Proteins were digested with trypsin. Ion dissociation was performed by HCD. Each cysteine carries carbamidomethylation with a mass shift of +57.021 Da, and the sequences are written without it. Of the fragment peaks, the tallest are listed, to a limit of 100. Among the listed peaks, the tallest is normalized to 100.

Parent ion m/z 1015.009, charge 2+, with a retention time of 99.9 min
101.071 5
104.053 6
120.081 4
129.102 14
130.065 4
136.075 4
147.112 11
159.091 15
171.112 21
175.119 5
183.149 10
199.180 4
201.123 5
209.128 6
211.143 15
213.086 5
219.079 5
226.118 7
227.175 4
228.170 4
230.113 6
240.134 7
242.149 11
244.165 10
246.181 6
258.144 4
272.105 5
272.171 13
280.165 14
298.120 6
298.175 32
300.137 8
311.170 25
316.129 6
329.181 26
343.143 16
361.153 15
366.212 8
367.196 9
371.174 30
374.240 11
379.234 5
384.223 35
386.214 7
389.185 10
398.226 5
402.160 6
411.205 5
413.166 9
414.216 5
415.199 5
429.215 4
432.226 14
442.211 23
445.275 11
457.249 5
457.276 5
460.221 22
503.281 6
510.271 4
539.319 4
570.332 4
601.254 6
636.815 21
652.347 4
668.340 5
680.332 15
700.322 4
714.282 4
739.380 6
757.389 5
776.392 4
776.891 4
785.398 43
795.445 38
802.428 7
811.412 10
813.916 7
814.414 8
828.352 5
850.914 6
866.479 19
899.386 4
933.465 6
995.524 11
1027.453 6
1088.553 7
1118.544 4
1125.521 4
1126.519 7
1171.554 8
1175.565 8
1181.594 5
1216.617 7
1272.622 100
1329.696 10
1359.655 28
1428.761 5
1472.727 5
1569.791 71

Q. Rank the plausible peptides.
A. VAASMPLSPGGQMEEVAGAVK
Confidence in the match: 0.99
Other contenders: -

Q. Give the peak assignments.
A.
ion	m/z
y1	147.112
y2	246.181
y4	374.240
y5	445.275
y8	802.428
y9	933.465
y11	1118.544
y12	1175.565
y13	1272.622
y13²⁺	636.815
y14	1359.655
y14²⁺	680.332
y15	1472.727
y16	1569.791
y16²⁺	785.398
y17²⁺	850.914
b2	171.112
b3	242.149
b4	329.181
b5	460.221
b8	757.389
y1-H2O	129.102
y2-H2O	228.170
y16-H2O²⁺	776.392
y16-NH3²⁺	776.891
b4-H2O	311.170
b5-H2O	442.211
b7-H2O	652.347
b8-H2O	739.380
a5	432.226
PL-CO internal	183.149
LS internal	201.123
PL internal	211.143
SM internal	219.079
AAS internal	230.113
PLS-H2O internal	280.165
SMP-H2O internal	298.120
PLS internal	298.175
SMP internal	316.129
AASM internal	361.153
SMPL internal	429.215
immonium Q	101.071
immonium M	104.053

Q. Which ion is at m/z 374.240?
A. That's y4 at m/z 374.240, in other words the last 4 residues (GAVK), charge 1+.

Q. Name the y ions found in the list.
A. y1, y2, y4, y5, y8, y9, y11, y12, y13, y14, y15, y16 and y17.

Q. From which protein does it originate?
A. Histone-lysine N-methyltransferase 2B (KMT2B, Q9UMN6), residues 814 to 834.

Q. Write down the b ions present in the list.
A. b2, b3, b4, b5 and b8.